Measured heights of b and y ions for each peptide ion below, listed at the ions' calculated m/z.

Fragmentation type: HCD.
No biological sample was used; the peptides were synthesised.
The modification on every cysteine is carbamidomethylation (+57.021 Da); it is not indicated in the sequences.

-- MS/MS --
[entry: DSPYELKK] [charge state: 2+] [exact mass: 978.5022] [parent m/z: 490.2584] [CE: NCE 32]
mass	INTENSITY %	Annotation
389.229	100.0	y(6)^2
777.451	39.0	y(6)
680.398	22.0	y(5)
203.066	18.0	b(2)
432.745	13.0	y(7)^2
147.113	12.0	y(1)
517.334	12.0	y(4)
388.292	8.0	y(3)
275.208	7.0	y(2)
340.703	1.0	y(5)^2

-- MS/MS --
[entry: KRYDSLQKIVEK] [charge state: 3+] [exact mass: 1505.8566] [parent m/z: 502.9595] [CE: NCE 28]
mass	INTENSITY %	Annotation
680.883	100.0	b(11)^2
616.403	80.8	y(5)
472.792	77.8	y(8)^2
147.113	76.7	y(1)
563.294	68.7	b(4)
488.308	66.7	y(4)
510.285	63.6	b(8)^2
566.827	63.6	b(9)^2
744.461	43.4	y(6)
763.410	38.4	b(6)
891.468	38.4	b(7)
375.224	36.4	y(3)
689.888	34.3	y(11)^2
276.155	32.3	y(2)
382.208	31.3	b(6)^2
446.238	29.3	b(7)^2
650.326	19.2	b(5)
282.150	15.2	b(4)^2
372.734	12.1	y(6)^2
308.705	11.1	y(5)^2
325.666	8.1	b(5)^2
429.276	8.1	y(7)^2
1019.563	6.1	b(8)
611.838	5.0	y(10)^2
944.578	4.0	y(8)
285.203	3.0	b(2)
857.545	3.0	y(7)
448.267	2.0	b(3)

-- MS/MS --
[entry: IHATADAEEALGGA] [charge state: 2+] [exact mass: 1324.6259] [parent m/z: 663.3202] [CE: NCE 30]
mass	INTENSITY %	Annotation
1009.458	100.0	b(10)
469.714	73.0	b(9)^2
938.421	54.0	b(9)
809.379	43.0	b(8)
204.098	35.0	y(3)
505.233	31.0	b(10)^2
680.336	23.0	b(7)
317.182	21.0	y(4)
147.076	20.0	y(2)
1122.543	20.0	b(11)
405.193	17.0	b(8)^2
609.299	12.0	b(6)
251.150	10.0	b(2)
494.272	7.0	b(5)
322.187	6.0	b(3)
388.219	6.0	y(5)
561.775	6.0	b(11)^2
1179.564	4.0	b(12)
340.672	3.0	b(7)^2
423.235	3.0	b(4)
590.286	2.0	b(12)^2

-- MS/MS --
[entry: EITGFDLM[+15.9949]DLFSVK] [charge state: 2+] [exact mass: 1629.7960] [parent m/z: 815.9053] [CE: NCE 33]
mass	INTENSITY %	Annotation
1083.539	100.0	y(9)
333.213	56.0	y(3)
243.134	50.0	b(2)
968.512	47.0	y(8)
1287.629	47.0	y(11)
855.428	46.0	y(7)
480.282	44.0	y(4)
1388.677	41.0	y(12)
708.393	39.0	y(6)
147.113	35.0	y(1)
593.366	28.0	y(5)
1230.608	28.0	y(10)
246.181	16.0	y(2)
694.842	10.0	y(12)^2
344.182	9.0	b(3)
615.807	9.0	y(10)^2
401.203	7.0	b(4)
663.298	6.0	b(6)
484.760	5.0	y(8)^2
542.273	4.0	y(9)^2
644.318	4.0	y(11)^2
1038.445	4.0	b(9)
428.218	3.0	y(7)^2
548.271	3.0	b(5)
776.383	3.0	b(7)

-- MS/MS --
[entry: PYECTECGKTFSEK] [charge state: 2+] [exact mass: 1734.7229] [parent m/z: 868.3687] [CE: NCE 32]
mass	INTENSITY %	Annotation
261.123	100.0	b(2)
1346.572	69.0	y(11)
390.166	67.0	b(3)
819.842	57.0	y(13)^2
1475.614	56.0	y(12)
956.451	54.0	y(8)
1186.541	54.0	y(10)
363.187	47.0	y(3)
738.311	45.0	y(12)^2
1085.493	38.0	y(9)
796.420	36.0	y(7)
611.304	35.0	y(5)
147.113	30.0	y(1)
510.256	26.0	y(4)
673.789	26.0	y(11)^2
550.197	25.0	b(4)
1638.677	16.0	y(13)
276.155	14.0	y(2)
1125.434	11.0	b(9)
780.287	9.0	b(6)

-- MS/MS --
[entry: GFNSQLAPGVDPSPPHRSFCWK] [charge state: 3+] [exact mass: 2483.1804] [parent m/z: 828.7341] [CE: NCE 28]
mass	INTENSITY %	Annotation
883.925	100.0	y(15)^2
919.444	45.0	y(16)^2
699.840	44.0	y(11)^2
975.986	22.0	y(17)^2
1398.674	19.0	y(11)
607.798	12.0	y(9)^2
1214.589	10.0	y(9)
718.352	7.0	b(7)
1083.531	7.0	y(19)^2
205.097	6.0	b(2)
835.399	6.0	y(14)^2
647.315	5.0	b(6)
757.354	5.0	y(12)^2
319.140	4.0	b(3)
406.172	4.0	b(4)
333.192	3.0	y(2)
534.231	3.0	b(5)
1040.015	3.0	y(18)^2
1513.700	3.0	y(12)
147.113	2.0	y(1)
493.223	2.0	y(3)
651.314	2.0	y(10)^2
727.323	2.0	y(5)
806.888	2.0	y(13)^2
883.424	2.0	y(6)
1117.536	2.0	y(8)
1140.553	2.0	y(20)^2
1270.606	2.0	b(13)
1301.621	2.0	y(10)
801.389	1.0	b(16)^2
1020.483	1.0	y(7)

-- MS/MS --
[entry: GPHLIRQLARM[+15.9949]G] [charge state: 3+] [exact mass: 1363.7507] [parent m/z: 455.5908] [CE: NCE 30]
mass	INTENSITY %	Annotation
605.846	100.0	y(10)^2
537.316	87.1	y(9)^2
292.140	32.3	b(3)
480.774	29.0	y(8)^2
155.081	24.2	b(2)
405.224	12.9	b(4)
337.708	11.3	b(6)^2
424.232	9.7	y(7)^2
450.213	6.5	y(4)
458.280	6.5	b(8)^2
493.798	4.8	b(9)^2
654.372	4.8	y(11)^2
691.356	4.8	y(6)
401.738	3.2	b(7)^2
223.075	1.6	y(2)

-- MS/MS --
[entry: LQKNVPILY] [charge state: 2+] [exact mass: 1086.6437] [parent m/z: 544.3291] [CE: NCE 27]
mass	INTENSITY %	Annotation
793.493	100.0	b(7)
295.165	88.0	y(2)
182.081	47.0	y(1)
583.356	46.0	b(5)
846.508	38.0	y(7)
397.250	37.0	b(7)^2
505.302	36.0	y(4)
453.792	27.0	b(8)^2
906.577	24.0	b(8)
242.150	21.0	b(2)
340.708	21.0	b(6)^2
680.409	8.0	b(6)
974.567	6.0	y(8)
484.288	5.0	b(4)
370.245	2.0	b(3)
487.787	2.0	y(8)^2
604.370	2.0	y(5)

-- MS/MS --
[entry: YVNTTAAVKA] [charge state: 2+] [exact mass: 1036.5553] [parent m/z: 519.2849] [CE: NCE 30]
mass	INTENSITY %	Annotation
775.431	100.0	y(8)
263.139	40.0	b(2)
218.150	24.0	y(2)
661.388	16.0	y(7)
874.499	13.0	y(9)
560.340	12.0	y(6)
459.293	9.0	y(5)
317.218	7.0	y(3)
377.182	7.0	b(3)
388.255	7.0	y(4)
478.230	2.0	b(4)
721.352	2.0	b(7)
820.420	2.0	b(8)

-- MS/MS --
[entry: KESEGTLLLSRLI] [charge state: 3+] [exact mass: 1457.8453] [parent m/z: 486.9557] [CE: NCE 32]
mass	INTENSITY %	Annotation
601.403	100.0	y(5)
488.319	77.0	y(4)
745.373	39.0	b(7)
714.487	35.0	y(6)
632.289	27.0	b(6)
858.457	11.0	b(8)
401.287	6.0	y(3)
132.102	5.0	y(1)
301.205	5.0	y(5)^2
607.841	5.0	b(11)^2
531.241	4.0	b(5)
245.186	2.0	y(2)
258.145	2.0	b(2)
474.219	2.0	b(4)
827.571	2.0	y(7)
316.648	1.0	b(6)^2
357.747	1.0	y(6)^2